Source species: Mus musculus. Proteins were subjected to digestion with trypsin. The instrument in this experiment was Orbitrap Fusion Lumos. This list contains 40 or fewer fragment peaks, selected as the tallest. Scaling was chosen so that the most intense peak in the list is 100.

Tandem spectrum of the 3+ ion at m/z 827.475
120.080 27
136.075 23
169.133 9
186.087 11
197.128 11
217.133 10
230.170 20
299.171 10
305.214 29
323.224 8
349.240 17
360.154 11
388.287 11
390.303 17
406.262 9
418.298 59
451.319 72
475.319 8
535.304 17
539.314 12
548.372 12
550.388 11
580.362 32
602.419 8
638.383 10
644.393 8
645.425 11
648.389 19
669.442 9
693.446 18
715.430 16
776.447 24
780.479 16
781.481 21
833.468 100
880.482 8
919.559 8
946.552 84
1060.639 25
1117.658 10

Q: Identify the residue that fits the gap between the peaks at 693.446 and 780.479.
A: Observed difference: 87.033. Matching residue: serine (S). Residue mass: 87.032.

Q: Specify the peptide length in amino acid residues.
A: Its length is 17 residues.

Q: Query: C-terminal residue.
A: K (lysine).

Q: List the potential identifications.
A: [+304.2071]-TELQGLIGQLDEVSLEK[+304.2071] (very high)

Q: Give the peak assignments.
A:
186.087 internal QG
299.171 internal LQG
305.214 tag ion
406.262 b1
451.319 y1
535.304 b2
580.362 y2
648.389 b3
693.446 y3
776.447 b4
780.479 y4
833.468 b5
946.552 b6

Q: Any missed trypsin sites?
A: There are none.